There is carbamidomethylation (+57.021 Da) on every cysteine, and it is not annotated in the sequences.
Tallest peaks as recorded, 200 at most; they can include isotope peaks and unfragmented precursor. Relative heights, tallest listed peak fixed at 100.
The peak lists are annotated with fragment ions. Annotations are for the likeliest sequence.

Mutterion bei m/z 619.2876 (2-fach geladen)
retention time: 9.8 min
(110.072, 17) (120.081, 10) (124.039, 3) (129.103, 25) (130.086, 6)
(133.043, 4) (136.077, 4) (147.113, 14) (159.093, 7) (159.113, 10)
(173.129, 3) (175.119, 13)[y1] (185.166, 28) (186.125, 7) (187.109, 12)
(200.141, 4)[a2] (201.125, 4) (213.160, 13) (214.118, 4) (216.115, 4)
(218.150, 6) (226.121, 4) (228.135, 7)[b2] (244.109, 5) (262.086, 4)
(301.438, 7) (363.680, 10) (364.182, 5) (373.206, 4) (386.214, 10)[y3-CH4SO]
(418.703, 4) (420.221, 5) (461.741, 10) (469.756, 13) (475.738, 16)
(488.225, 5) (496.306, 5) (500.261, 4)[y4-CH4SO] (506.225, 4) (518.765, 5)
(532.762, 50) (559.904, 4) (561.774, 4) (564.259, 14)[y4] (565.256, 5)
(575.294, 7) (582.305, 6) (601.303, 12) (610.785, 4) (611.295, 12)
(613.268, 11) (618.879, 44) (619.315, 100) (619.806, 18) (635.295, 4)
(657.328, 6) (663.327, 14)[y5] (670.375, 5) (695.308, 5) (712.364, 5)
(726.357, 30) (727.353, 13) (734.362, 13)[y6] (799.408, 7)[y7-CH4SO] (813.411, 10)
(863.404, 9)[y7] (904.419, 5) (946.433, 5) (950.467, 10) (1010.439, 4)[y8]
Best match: LNM(+15.99)EAVNQM(+15.99)R
Est. probability: 90%
Modified residues: oxidation on M3 and oxidation on M9
Elemental formula: C48H84N16O18S2
Theoretical neutral mass: 1236.5591 Da
Mass error: +1.3 ppm
Explained intensity: 13%
Bonds covered: 6 of 9
Protein match: Aldehyde dehydrogenase family 3 member A2a isoform X1 (aldh3a2a, A0A8M3ASN0)
Organism: Danio rerio
Measured neutral mass: 1236.561 Da

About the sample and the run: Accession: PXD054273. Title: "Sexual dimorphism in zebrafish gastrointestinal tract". Taxonomy: Danio rerio. Conditions of this sample: material: gastrointestinal tract. Proteins were digested with trypsin. Spectra were acquired by HCD fragmentation; the instrument was Q Exactive HF.